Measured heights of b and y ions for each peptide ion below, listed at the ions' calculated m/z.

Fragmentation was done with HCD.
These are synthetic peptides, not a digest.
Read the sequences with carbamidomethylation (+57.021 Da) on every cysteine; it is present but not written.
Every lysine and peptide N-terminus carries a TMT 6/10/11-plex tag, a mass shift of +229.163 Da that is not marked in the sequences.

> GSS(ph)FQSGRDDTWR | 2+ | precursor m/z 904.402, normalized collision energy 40
175.12	82	y1
287.19	35	b1
361.20	12	y2
374.22	31	b2
462.25	100	y3
577.27	50	y4
634.29	7	y10²⁺
692.30	13	y5

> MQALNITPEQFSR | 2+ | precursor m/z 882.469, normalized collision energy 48
175.12	43	y1
262.15	13	y2
361.21	84	b1
409.22	15	y3
489.27	100	b2
537.28	20	y4
560.31	75	b3
666.32	2	y5
673.39	35	b4
763.37	13	y6
787.43	48	b5
864.42	1	y7
900.52	6	b6
977.51	2	y8
1001.57	1	b7
1091.55	1	y9
1275.67	2	y11

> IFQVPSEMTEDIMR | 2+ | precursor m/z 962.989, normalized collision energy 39
175.12	37	y1
306.16	8	y2
343.25	64	b1
419.24	66	y3
490.32	44	b2
534.27	19	y4
618.38	100	b3
663.31	4	y5
717.45	50	b4
764.36	3	y6
895.40	16	y7
1024.44	3	y8
1030.58	8	b7
1111.48	5	y9
1161.62	2	b8
1208.53	60	y10
1307.60	14	y11
1435.66	6	y12
1506.73	3	b11
1582.72	17	y13

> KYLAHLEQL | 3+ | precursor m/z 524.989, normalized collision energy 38
132.10	4	y1
260.16	4	y2
294.22	1	b1²⁺
375.75	4	b2²⁺
432.29	19	b3²⁺
467.81	85	b4²⁺
536.34	100	b5²⁺
587.43	1	b1
592.88	13	b6²⁺
657.40	14	b7²⁺
863.58	2	b3
934.61	7	b4

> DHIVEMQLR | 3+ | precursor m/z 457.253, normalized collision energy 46
175.12	20	y1
241.63	7	b2²⁺
288.20	5	y2
345.20	100	b1
416.26	4	y3
482.26	68	b2
547.30	10	y4
595.34	4	b3
676.34	10	y5
775.41	7	y6

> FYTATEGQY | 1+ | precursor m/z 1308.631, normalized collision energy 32
367.16	2	y3
377.24	72	b1
540.30	81	b2
641.35	100	b3
712.39	88	b4
813.43	75	b5
932.40	2	y8
942.48	81	b6
999.50	45	b7
1127.56	43	b8

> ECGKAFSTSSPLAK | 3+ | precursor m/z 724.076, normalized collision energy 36
329.23	12	y4²⁺
359.21	23	b1
372.74	2	y5²⁺
376.28	54	y1
447.31	55	y2
467.27	17	b4²⁺
502.78	26	b5²⁺
519.24	8	b2
560.40	19	y3
576.32	35	b6²⁺
619.83	32	b7²⁺
657.45	100	y4
670.36	33	b8²⁺
713.87	41	b9²⁺
744.48	28	y5
757.39	65	b10²⁺
797.98	3	y11²⁺
805.92	4	b11²⁺
826.49	9	y12²⁺
831.51	29	y6
862.46	26	b12²⁺
897.98	18	b13²⁺
906.51	24	y13²⁺
932.56	17	y7
1004.56	6	b5
1019.59	23	y8
1151.63	6	b6
1166.66	12	y9
1237.70	9	y10
1339.71	4	b8
1426.74	4	b9
1513.77	6	b10
1723.91	1	b12